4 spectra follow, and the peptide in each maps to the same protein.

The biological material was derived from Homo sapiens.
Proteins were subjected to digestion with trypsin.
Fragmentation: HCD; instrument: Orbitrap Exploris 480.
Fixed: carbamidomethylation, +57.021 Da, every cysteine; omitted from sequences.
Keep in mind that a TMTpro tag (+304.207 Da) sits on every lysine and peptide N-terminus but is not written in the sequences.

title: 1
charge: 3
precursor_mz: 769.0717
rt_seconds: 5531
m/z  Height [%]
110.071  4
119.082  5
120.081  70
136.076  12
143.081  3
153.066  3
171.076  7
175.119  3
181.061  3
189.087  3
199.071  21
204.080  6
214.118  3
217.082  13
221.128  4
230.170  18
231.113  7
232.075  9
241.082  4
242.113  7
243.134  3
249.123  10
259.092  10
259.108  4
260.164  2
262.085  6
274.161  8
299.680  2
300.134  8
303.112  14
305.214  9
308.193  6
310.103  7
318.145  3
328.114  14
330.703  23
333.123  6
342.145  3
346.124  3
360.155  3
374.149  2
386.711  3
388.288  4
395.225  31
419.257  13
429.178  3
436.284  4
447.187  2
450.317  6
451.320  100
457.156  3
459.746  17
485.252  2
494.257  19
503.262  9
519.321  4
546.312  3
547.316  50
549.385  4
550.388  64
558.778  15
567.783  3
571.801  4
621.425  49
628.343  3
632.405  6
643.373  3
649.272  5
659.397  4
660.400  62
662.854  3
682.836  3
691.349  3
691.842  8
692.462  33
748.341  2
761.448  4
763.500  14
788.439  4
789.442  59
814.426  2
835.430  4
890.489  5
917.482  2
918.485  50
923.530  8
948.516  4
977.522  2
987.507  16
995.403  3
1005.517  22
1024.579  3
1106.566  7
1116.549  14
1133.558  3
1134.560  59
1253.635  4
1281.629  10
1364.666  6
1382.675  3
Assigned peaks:
y1 +K	451.320
y2 +V	550.388
y3 +A	621.425
y4 +A	692.462
y5 +A	763.500
y6 +C	923.530
y7 +T	1024.579
b1 +N	419.257
b2 +Q	547.316
b3 +L	660.400
b4 +E	789.442
b5 +E	918.485
b6 +S	1005.517
b7 +E	1134.560
b8 +F	1281.629
b9 +T	1382.675
b3-NH3	643.373
b6-H2O	987.507
b7-H2O	1116.549
b9-H2O	1364.666
a2	519.321
a3	632.405
a4	761.448
a5	890.489
a6	977.522
a7	1106.566
a8	1253.635
internal-AA	143.081
internal-ES-CO	189.087
internal-ES-H2O	199.071
internal-CA-CO	204.080
internal-AAA	214.118
internal-ES	217.082
internal-FT-CO	221.128
internal-FT-H2O	231.113
internal-CA	232.075
internal-EE-H2O	241.082
internal-LE	243.134
internal-FT	249.123
internal-EE	259.092
internal-TC	262.085
internal-CAA	303.112
internal-EES-H2O	328.114
internal-TCA	333.123
internal-EES	346.124
internal-CAAA	374.149
immonium F	120.081
intact tag	305.214
Candidate: NQLEESEFTCAAAVK (prob. 99%)

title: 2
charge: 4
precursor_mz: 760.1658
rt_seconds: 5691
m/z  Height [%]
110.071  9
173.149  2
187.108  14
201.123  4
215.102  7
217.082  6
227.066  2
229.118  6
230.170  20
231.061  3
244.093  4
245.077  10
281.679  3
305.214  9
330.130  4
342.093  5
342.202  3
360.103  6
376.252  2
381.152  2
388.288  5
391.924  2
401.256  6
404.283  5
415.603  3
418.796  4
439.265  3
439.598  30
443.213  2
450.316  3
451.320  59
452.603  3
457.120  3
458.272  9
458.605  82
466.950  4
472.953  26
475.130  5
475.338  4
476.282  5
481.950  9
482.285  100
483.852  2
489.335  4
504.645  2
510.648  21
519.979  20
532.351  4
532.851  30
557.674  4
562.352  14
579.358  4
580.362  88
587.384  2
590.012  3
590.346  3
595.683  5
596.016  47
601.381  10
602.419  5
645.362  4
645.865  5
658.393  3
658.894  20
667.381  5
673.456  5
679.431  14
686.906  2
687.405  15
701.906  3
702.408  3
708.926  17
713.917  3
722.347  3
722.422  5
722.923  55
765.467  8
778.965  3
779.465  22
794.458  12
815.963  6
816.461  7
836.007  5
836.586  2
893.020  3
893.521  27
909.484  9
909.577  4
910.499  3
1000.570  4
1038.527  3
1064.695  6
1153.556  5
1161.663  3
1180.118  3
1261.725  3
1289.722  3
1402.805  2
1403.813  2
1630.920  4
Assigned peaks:
y1 +K	451.320
y2 +E	580.362
y3 +V	679.431
y4 +D	794.458
y5 +D	909.484
y6 +E	1038.527
y7 +D	1153.556
b1 +V	404.283
b2 +K	836.586
b2++	418.796
b3++ +L	475.338
b4 +D	1064.695
b4++	532.851
b5++ +H	601.381
b5+++	401.256
b6++ +D	658.894
b6+++	439.598
b7++ +G	687.405
b7+++	458.605
b8++ +A	722.923
b8+++	482.285
b9++ +I	779.465
b9+++	519.979
b10++ +L	836.007
b10+++	557.674
b11++ +D	893.521
b11+++	596.016
b13++ +VD	1000.570
b13+++	667.381
b16++ +EDD	1180.118
y2-H2O	562.352
y2-H2O++	281.679
b8-H2O++	713.917
internal-DV-CO	187.108
internal-LD-CO	201.123
internal-DV	215.102
internal-DE-CO	217.082
internal-DE-H2O	227.066
internal-LD	229.118
internal-DD	231.061
internal-DGA	244.093
internal-DE	245.077
internal-DVD	330.130
internal-DED-H2O	342.093
internal-ILD	342.202
internal-DED	360.103
internal-HDGA	381.152
internal-LDVD	443.213
internal-DEDD	475.130
immonium H	110.071
intact tag	305.214
Candidate: VKLDHDGAILDVDEDDVEK (prob. 99%)

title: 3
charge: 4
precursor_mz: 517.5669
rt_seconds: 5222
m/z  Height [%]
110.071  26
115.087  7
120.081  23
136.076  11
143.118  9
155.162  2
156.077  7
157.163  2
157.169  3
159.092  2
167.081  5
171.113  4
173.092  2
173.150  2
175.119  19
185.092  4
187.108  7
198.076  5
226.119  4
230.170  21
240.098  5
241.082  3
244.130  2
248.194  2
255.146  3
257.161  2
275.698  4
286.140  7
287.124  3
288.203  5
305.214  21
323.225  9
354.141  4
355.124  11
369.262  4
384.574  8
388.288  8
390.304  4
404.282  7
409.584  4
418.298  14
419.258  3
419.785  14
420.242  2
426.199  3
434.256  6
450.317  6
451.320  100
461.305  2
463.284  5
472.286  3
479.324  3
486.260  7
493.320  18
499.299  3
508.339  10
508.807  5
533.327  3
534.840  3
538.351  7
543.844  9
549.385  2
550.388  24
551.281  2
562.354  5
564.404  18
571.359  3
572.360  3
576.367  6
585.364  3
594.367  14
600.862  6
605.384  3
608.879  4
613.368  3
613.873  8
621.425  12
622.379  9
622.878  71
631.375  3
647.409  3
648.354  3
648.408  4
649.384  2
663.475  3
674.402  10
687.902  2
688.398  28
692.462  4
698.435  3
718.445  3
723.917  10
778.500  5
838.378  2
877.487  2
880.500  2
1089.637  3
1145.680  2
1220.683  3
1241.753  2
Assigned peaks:
y1 +K	451.320
y2 +V	550.388
y2++	275.698
y3 +A	621.425
y4 +A	692.462
b1++ +K	369.262
b2++ +T	419.785
b3++ +F	493.320
b4++ +T	543.844
b5++ +T	594.367
b6++ +G	622.878
b7++ +M	688.398
b8++ +A	723.917
b4-H2O++	534.840
b5-H2O++	585.364
b6-H2O++	613.873
internal-AV-CO	143.118
internal-AV	171.113
immonium F	120.081
intact tag	305.214
Candidate: KTFTTGMAAVK (prob. 99%)

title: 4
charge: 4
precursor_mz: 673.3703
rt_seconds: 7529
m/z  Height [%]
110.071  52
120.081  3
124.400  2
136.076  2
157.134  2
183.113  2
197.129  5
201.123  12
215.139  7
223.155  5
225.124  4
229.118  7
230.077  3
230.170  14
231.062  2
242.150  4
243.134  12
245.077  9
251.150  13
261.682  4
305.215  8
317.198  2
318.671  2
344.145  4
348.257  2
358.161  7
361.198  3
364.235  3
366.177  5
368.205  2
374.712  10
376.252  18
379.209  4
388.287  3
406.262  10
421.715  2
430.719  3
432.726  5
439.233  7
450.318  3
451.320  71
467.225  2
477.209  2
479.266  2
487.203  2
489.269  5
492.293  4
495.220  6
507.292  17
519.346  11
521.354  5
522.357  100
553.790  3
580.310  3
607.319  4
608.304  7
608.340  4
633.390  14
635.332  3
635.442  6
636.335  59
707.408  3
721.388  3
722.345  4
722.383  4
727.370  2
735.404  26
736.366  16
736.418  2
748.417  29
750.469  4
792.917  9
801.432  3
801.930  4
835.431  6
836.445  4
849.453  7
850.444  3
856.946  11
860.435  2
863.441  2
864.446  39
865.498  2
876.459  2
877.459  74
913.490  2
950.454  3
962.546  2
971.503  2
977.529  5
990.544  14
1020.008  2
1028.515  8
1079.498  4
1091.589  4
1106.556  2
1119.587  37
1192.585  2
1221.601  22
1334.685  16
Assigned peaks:
y1 +K	451.320
y2 +A	522.357
y2++	261.682
y3 +I	635.442
y4 +D	750.469
y5 +D	865.498
b1 +A	376.252
b2 +M	507.292
b3 +E	636.335
b4 +V	735.404
b5 +E	864.446
b6 +I	977.529
b8 +ED	1221.601
b9 +L	1334.685
b11++ +HL	792.917
b12++ +Q	856.946
b13++ +I	913.490
b15++ +DD	1028.515
b10-H2O++	727.370
b15-NH3++	1020.008
a1	348.257
a3	608.340
a4	707.408
internal-EV-CO	201.123
internal-EI-CO	215.139
internal-LH-CO	223.155
internal-EI-H2O	225.124
internal-EV	229.118
internal-DD	231.062
internal-LQ	242.150
internal-EI	243.134
internal-ED	245.077
internal-LH	251.150
internal-IDD	344.145
internal-EVE	358.161
internal-LHL	364.235
internal-DLH	366.177
internal-HLQ	379.209
internal-EIED	487.203
internal-LHLQ	492.293
internal-EDLH	495.220
immonium H	110.071
intact tag	305.215
Candidate: AMEVEIEDLHLQIDDIAK (prob. 99%)

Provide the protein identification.
Unconventional myosin-XVIIIa (MYO18A, Q92614).